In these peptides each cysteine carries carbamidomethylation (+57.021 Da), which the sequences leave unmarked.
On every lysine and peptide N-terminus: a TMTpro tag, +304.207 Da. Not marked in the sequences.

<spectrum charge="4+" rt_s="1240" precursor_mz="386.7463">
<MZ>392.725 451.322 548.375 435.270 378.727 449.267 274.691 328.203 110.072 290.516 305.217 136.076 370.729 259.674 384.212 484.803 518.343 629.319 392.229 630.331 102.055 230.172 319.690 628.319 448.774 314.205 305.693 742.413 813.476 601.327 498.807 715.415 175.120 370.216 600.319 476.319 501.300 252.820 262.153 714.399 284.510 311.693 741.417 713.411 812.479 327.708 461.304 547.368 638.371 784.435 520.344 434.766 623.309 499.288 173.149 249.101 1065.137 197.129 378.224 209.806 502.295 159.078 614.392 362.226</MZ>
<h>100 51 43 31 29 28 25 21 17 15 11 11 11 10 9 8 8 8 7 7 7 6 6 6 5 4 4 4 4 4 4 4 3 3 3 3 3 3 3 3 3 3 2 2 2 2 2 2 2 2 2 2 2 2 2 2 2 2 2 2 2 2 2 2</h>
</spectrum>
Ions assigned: b4^2 (392.725); y1 (451.322); y2 (548.375); b5^2 (449.267); y2^2 (274.691); b3^2 (328.203); immonium H (110.072); tag ion (305.217); b2^2 (259.674); b4-NH3^2 (384.212); b2 (518.343); immonium E (102.055); b3-NH3^2 (319.690); b6^2 (498.807); b4^3 (262.153); b3-NH3 (638.371); b4 (784.435); VP internal (197.129)
Top hit: GRHEIVPK
Match confidence: 99%
Share of listed intensity explained: 60%; Source protein: Proteasome subunit alpha type-3 (Psma3, O70435); Protein positions: 223-230

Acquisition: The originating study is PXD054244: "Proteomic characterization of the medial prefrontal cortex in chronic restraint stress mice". The sample was obtained from Mus musculus. Conditions of this sample: material: medial prefrontal cortex. Protease used: trypsin. MS/MS acquired on Orbitrap Fusion Lumos.